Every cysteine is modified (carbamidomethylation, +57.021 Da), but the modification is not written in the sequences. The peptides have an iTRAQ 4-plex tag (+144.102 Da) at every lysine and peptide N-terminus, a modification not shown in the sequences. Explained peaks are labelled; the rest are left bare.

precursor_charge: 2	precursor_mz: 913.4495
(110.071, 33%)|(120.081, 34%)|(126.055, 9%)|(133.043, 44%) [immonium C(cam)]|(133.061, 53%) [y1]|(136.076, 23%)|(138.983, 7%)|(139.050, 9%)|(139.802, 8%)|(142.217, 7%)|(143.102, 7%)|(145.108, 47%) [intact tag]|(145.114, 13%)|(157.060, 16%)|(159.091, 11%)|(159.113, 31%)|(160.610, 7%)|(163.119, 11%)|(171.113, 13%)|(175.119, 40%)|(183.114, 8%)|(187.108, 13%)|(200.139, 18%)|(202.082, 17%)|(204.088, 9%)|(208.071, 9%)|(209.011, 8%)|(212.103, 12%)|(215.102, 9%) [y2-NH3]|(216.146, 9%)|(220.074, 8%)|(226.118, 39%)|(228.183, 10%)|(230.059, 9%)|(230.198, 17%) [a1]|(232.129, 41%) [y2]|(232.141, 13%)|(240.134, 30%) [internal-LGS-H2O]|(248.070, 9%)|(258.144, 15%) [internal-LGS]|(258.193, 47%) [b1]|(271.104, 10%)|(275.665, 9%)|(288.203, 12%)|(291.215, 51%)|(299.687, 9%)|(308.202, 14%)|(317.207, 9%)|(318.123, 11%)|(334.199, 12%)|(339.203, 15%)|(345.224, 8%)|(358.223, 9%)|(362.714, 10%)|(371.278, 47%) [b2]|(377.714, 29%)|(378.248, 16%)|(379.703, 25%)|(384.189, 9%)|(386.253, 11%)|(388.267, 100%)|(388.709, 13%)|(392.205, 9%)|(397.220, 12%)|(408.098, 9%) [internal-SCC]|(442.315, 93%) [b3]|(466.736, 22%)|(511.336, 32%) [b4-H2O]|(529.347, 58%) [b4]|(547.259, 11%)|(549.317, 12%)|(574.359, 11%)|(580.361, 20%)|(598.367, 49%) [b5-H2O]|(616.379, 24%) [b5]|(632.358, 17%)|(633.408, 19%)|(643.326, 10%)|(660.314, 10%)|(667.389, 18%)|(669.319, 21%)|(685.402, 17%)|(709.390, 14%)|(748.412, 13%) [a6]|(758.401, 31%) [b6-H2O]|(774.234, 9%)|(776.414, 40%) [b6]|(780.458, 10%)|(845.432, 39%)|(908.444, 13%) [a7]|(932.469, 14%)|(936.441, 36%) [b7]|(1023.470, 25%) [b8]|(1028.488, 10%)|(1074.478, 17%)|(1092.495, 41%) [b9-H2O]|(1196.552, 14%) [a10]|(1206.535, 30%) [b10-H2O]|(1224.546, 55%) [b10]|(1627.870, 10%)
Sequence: ILASSCCSSNILGSVN (0.99)
PTMs: only the fixed ones
Formula: C71[13C]3H128N21[15N]O27S2
Calculated mass: 1824.8832 Da
Mass error: +0.7 ppm
Explained intensity: 43%
Backbone bonds with an ion: 11 of 15
Source protein: Outer dense fiber protein 1 (Odf1, Q61999)
Residues: 101-116
Organism: Mus musculus
Neutral mass: 1824.884 Da
Peptide ends: one end was not made by the enzyme
Order not shown by the fragments: S9-N10, I11-S14

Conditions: Material from Mus musculus was analysed. Conditions of this sample: material: sperm; itraq mix: Cmtm4 knockout and wild type. The digesting enzyme was trypsin. The instrument was Q Exactive.